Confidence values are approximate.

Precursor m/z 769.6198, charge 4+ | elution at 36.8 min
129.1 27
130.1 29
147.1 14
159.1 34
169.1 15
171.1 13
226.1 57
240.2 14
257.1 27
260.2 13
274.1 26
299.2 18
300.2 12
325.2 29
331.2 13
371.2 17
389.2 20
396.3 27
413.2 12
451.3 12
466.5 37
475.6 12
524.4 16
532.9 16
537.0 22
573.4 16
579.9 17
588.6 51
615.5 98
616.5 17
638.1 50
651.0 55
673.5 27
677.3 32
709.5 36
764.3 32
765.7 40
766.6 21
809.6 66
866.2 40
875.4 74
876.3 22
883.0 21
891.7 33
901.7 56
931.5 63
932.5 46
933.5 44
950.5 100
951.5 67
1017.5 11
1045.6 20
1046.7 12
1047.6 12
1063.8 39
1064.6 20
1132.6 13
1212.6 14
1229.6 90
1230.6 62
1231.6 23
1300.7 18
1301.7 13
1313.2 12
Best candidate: WSPEHNAQPQVALSTEAPSNPDDSKELK (prob. 0.99)
Chemical formula: C132H203N37O48; Theoretical neutral mass: 3074.4581 Da; Share of listed intensity explained: 65%; Cleavages seen: 16 of 27; Protein match: Protein Shroom4 (Shroom4, Q1W617); Observed mass: 3074.450 Da; Residues whose order the peaks leave open: W1-S2, E4-Q8, S14-E16, P21-K25
Matched peaks:
147.1: y1
260.2: y2
389.2: y3
931.5: y8
466.5: y8(2+)
1045.6: y9
1132.6: y10
1229.6: y11
615.5: y11(2+)
1300.7: y12
651.0: y12(2+)
809.6: y15(2+)
866.2: y16(2+)
901.7: y17(2+)
677.3: y19(3+)
1063.8: y20(2+)
709.5: y20(3+)
274.1: b2
371.2: b3
950.5: b8
475.6: b8(2+)
524.4: b9(2+)
588.6: b10(2+)
638.1: b11(2+)
673.5: b12(2+)
129.1: y1-H2O
130.1: y1-NH3
1212.6: y11-NH3
159.1: imm W
932.5: y8 isotope
951.5: b8 isotope
1046.7: y9 isotope
1230.6: y11 isotope
1301.7: y12 isotope

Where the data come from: Source organism: Mus musculus. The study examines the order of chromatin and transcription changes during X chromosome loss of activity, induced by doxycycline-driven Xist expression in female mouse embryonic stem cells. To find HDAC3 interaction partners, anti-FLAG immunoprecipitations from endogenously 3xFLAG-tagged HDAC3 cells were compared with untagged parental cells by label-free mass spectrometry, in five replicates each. Conditions of this sample: strain: TX1072 female embryonic stem cell line or derived clone; material: embryonic stem cell nuclear extract; extract: anti-FLAG immunoprecipitation, on-bead digest. Protease: trypsin. Note that the data were acquired on Orbitrap Fusion with HCD fragmentation. Fragment tolerance: 0.5 m/z.